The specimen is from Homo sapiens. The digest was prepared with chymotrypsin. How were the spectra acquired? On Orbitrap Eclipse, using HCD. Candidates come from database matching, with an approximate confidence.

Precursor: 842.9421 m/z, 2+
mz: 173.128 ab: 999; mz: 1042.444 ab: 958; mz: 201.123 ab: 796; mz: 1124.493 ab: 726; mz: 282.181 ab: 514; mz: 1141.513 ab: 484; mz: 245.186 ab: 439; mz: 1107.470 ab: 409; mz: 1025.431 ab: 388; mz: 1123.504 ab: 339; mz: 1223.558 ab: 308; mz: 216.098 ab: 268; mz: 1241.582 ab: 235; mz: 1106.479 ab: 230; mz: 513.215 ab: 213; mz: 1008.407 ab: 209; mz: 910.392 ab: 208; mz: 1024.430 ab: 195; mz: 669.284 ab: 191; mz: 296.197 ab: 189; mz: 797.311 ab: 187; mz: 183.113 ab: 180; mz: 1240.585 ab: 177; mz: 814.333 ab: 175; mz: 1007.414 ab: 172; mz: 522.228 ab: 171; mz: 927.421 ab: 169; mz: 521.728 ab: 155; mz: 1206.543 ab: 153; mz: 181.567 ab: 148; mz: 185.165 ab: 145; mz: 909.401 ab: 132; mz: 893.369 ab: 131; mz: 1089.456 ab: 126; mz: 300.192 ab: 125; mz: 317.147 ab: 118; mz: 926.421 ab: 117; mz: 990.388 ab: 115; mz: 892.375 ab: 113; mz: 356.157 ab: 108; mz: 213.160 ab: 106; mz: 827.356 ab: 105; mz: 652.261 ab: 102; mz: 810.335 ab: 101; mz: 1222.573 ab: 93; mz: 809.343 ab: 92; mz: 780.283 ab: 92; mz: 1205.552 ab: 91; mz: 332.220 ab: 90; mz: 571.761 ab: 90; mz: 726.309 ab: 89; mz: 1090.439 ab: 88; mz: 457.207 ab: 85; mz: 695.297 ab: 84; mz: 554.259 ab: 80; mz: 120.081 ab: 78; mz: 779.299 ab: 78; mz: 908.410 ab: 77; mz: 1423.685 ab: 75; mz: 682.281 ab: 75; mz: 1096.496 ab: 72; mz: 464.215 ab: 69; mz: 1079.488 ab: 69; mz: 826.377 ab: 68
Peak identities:
245.186: y2+ +LL
332.220: y3+ +S
216.098: b2+ +TN
317.147: b3+ +T
814.333: b8+
927.421: b9+ +L
1042.444: b10+ +D
1141.513: b11+ +V
1240.585: b12+ +V
356.157: b4-H2O+
682.281: b7-H2O+
797.311: b8-NH3+
909.401: b9-H2O+
910.392: b9-NH3+
1024.430: b10-H2O+
1025.431: b10-NH3+
1123.504: b11-H2O+
1124.493: b11-NH3+
1222.573: b12-H2O+
1223.558: b12-NH3+
1423.685: b14-NH3+
173.128: IS-CO internal
183.113: IS-H2O internal
185.165: VI-CO internal
201.123: IS internal
213.160: VI internal
282.181: VIS-H2O internal
300.192: VIS internal
457.207: DNNL internal
554.259: PDNNL internal
669.284: PDNNLD internal
1241.582: b12+ iso1
Putative IDs:
  TNTGPDNNLDVVISLL, 0.99
Error: +1.0 ppm
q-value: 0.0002
Source protein: ATP-dependent RNA helicase A (DHX9, Q08211)
Organism: Homo sapiens
Measured neutral mass: 1683.870 Da
Order taken from the database: T1-N2, G4-N8